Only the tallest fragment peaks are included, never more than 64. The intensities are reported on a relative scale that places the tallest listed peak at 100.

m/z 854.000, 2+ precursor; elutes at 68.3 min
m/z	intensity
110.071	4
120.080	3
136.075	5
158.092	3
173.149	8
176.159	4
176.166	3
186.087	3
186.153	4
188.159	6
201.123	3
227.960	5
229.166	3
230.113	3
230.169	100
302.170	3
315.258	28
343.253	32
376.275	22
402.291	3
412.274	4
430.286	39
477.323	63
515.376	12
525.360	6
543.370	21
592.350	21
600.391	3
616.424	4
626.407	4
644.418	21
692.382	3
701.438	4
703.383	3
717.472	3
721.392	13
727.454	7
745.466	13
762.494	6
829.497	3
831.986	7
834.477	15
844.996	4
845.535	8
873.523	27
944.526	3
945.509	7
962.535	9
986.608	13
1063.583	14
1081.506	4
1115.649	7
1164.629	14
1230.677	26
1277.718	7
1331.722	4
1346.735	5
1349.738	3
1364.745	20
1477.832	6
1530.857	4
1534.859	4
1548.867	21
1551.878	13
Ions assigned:
y1	376.275
y2	477.323
y3	592.350
y4	721.392
y5	834.477
y6	962.535
y7	1063.583
y8	1164.629
y9	1277.718
y10	1364.745
b1	343.253
b2	430.286
b3	543.370
b4	644.418
b5	745.466
b6	873.523
b7	986.608
b8	1115.649
b9	1230.677
b10	1331.722
y4-H2O	703.383
y6-H2O	944.526
y6-NH3	945.509
y10-H2O	1346.735
b2-H2O	412.274
b3-H2O	525.360
b4-H2O	626.407
b5-H2O	727.454
a1	315.258
a2	402.291
a3	515.376
a4	616.424
a5	717.472
p-H2O^2	844.996
int. SL	201.123
int. TQ	230.113
int. SLT	302.170
intact tag	230.169
Ranked matches:
* (+229.16)-ISLTTQLEDTK(+229.16), 99%
Modifications: a TMT 6/10/11-plex tag on the N-terminus and a TMT 6/10/11-plex tag on K11; Theoretical neutral mass: 1705.9868 Da; Explained intensity: 81%; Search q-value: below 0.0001

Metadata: The sample under study is from Drosophila melanogaster. Proteins were digested with trypsin. The instrument in this experiment was Orbitrap Fusion; ions were fragmented by HCD.